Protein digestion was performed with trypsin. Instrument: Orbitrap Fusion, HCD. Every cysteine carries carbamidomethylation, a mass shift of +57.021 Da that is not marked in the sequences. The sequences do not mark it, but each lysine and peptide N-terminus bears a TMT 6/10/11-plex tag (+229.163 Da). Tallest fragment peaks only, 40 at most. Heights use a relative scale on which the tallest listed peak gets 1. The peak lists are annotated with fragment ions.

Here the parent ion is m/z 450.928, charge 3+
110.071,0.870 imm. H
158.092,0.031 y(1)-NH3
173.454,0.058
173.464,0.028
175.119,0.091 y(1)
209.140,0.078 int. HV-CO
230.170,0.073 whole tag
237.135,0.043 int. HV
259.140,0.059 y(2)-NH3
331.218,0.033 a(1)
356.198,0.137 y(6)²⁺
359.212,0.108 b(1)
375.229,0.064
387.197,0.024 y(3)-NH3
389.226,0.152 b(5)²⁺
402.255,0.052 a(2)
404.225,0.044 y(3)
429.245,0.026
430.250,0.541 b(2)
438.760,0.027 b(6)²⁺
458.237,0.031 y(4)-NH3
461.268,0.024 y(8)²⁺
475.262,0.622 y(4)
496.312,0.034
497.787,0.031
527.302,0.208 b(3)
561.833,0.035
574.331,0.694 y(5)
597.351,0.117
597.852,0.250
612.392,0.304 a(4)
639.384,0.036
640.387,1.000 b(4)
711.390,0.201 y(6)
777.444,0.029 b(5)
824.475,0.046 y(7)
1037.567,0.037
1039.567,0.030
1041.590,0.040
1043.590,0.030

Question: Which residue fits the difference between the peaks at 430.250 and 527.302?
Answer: The spacing of 97.052 matches proline (P), whose residue mass is 97.053.

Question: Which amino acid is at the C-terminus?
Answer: Arginine, R.

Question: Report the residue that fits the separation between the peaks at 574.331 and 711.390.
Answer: Observed 137.059, residue mass 137.059, matched to histidine (H).

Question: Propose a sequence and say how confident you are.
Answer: EAPLHVAQTR
Reliability: 0.99

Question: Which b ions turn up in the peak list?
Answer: b1, b2, b3, b4, b5 and b6.

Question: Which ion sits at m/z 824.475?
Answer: At m/z 824.475 the ion is y(7), which denotes the last 7 residues (LHVAQTR), charge 1+.

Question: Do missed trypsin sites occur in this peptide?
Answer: The peptide contains none.

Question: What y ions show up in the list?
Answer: y1, y3, y4, y5, y6, y7 and y8.